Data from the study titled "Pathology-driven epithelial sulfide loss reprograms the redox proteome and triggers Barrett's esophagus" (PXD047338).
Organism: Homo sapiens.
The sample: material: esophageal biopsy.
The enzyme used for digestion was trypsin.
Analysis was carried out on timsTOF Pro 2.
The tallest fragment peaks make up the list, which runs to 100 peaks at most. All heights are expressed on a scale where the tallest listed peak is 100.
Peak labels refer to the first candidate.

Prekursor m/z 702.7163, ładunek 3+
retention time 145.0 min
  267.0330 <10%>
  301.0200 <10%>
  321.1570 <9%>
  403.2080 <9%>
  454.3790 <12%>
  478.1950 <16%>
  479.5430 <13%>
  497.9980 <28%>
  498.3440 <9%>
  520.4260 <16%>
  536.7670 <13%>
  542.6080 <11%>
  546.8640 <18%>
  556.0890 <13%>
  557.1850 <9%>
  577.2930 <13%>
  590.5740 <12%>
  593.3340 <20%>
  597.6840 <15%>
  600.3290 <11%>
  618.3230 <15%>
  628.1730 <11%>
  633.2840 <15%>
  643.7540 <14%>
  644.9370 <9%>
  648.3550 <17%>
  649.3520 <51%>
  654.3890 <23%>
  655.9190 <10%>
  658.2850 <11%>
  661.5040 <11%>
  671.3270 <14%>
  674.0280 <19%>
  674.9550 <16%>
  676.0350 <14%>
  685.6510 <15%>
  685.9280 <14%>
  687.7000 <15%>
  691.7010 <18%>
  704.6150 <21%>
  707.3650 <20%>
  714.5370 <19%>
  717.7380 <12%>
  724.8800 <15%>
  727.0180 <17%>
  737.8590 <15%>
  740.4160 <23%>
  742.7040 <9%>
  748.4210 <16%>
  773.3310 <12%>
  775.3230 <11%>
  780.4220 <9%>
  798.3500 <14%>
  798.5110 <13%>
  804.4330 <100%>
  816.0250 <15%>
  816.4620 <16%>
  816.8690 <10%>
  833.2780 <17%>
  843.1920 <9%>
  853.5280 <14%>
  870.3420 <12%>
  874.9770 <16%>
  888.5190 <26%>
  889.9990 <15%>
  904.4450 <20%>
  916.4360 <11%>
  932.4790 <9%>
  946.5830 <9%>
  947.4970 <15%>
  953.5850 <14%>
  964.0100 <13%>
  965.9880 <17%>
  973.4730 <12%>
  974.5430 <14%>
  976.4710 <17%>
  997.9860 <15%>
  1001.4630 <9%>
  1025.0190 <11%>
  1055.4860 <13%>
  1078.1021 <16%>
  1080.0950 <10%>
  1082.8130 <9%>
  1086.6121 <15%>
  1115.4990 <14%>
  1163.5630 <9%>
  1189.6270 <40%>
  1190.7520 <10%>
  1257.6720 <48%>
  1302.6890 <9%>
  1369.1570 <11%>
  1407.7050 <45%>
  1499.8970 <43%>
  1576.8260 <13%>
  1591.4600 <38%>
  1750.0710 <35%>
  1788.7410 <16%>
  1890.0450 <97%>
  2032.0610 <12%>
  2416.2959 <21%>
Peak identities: y5+ 648.3550; y7+ +GV 804.4330; y12++ 685.9280; y13+ +E 1499.8970; y15++ +FE 888.5190; y16+ +N 1890.0450; b4+ 478.1950; b10+ 1189.6270; b11+ +L 1302.6890; y8-CH4SO+ 853.5280; b9-H2O++ 536.7670
Potential peptides: {"SENFEELLKVLGVNVM[Oxidation]LR": 0.90}
Mass error: +3.8 ppm
Share of listed intensity explained: 22%
Bond coverage: 8 of 17
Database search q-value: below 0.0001
Protein match: Cellular retinoic acid-binding protein 2 (CRABP2, P29373)
Protein positions: 13-30
Taxon: Homo sapiens
Measured neutral mass: 2105.127 Da
Residues whose order the peaks leave open: S1-E2, L7-V10, G12-V13, N14-R18